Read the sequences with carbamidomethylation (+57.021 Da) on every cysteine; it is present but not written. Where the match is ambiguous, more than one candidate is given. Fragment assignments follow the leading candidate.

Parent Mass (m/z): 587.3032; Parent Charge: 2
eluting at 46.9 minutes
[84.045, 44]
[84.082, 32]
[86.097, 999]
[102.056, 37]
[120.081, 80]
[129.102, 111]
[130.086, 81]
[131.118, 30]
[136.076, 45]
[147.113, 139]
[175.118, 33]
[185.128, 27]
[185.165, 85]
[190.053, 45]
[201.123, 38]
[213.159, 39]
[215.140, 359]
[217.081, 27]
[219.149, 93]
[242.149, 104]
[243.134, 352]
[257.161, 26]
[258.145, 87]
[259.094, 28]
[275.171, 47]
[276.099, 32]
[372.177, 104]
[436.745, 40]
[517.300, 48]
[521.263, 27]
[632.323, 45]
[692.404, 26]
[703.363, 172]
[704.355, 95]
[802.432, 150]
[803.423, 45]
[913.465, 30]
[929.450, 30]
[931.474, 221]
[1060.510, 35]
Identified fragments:
84.045,immonium E-H2O
84.082,immonium K-NH3
86.097,immonium L/I
102.056,immonium E
129.102,y1-H2O+
130.086,y1-NH3+
147.113,y1+
215.140,a2+
242.149,int LQ
243.134,b2+
257.161,y2-H2O+
258.145,y2-NH3+
259.094,int Q[+0.9840]E
275.171,y2+
372.177,b3+
517.300,y4+
632.323,y5+
703.363,y6+
802.432,y7+
913.465,y8-H2O+
931.474,y8+
1060.510,y9+
Proposed peptide: IQ[+0.9840]EVADELQK, firm
Modifications: deamidation on Q2 | Chemical formula: C50H84N12O20 | Monoisotopic mass: 1172.5925 Da | Source protein: ADP-ribosylation factor 4 (ARF4, P18085) | Organism: Homo sapiens | Observed mass: 1172.592 Da | Residues whose order the peaks leave open: E7-L8

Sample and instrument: Source species: Homo sapiens. Recorded for this sample: material: erythroid cells differentiated from umbilical cord blood; fraction: SCX fraction 1; method: label-free, Q Exactive. Enzyme used for proteolysis: trypsin. Fragment ions were generated by HCD.